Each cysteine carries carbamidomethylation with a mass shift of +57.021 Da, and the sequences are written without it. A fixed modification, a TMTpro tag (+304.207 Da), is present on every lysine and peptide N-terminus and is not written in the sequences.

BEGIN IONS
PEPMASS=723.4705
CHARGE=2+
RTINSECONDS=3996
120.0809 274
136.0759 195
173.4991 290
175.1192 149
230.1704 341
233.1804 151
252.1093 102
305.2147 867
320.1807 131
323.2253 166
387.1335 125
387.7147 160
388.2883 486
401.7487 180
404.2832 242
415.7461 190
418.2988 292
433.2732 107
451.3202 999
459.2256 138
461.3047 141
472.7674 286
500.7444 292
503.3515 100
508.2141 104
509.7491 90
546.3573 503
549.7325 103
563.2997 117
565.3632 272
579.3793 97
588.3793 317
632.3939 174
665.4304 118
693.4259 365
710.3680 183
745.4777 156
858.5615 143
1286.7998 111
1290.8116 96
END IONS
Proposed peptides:
- VVELLHK - 0.60
- VVEILHK - 0.40
I/L variants: identical fragment masses.
Measured neutral mass: 1444.926 Da
Peak identities for the leading candidate: 305.2147 is whole tag; 404.2832 is b1; 451.3202 is y1; 503.3515 is b2; 588.3793 is y2; 632.3939 is b3; 745.4777 is b4; 858.5615 is b5

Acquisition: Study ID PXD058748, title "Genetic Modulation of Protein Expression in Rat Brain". The specimen is from Rattus norvegicus. Protein digestion was performed with trypsin. Measured on Orbitrap Fusion (HCD).